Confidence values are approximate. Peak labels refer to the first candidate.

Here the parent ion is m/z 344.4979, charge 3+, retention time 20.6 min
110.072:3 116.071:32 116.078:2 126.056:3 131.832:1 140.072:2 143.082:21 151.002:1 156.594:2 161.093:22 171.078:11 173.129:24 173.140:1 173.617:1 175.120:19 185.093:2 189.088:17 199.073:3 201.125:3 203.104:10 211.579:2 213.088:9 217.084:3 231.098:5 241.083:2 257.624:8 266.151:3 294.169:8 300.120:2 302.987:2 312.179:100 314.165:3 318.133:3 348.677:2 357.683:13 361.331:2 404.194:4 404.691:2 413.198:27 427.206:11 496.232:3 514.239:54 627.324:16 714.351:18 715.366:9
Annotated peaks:
mz,ion
110.072,imm. H
156.594,y2^2
161.093,a2
171.078,b2-H2O
173.129,SL-CO internal
175.120,y1
189.088,b2
199.073,ES-H2O internal
201.125,SL internal
203.104,TE-CO internal
213.088,TE-H2O internal
217.084,ES internal
231.098,TE internal
257.624,y4^2
294.169,y2-H2O
300.120,b3-H2O
312.179,y2
314.165,y5^2
318.133,b3
348.677,y6-H2O^2
357.683,y6^2
413.198,y7-H2O^2
427.206,y3
496.232,y4-H2O
514.239,y4
627.324,y5
714.351,y6
Interpretation: STESLSDHR (0.99)
Mods: none | Chemical formula: C40H66N14O18 | Calculated mass: 1030.4680 Da | Precursor mass error: +3.8 ppm | Backbone bonds with an ion: 7 of 8 | Protein match: Alpha- and gamma-adaptin-binding protein p34 (AAGAB, Q6PD74) | Position in protein: 215-223 | Taxon: Homo sapiens | Measured neutral mass: 1030.472 Da | Stretches of unproven order: S1-T2

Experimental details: The sample analysed here came from Homo sapiens. Acquired with HCD fragmentation.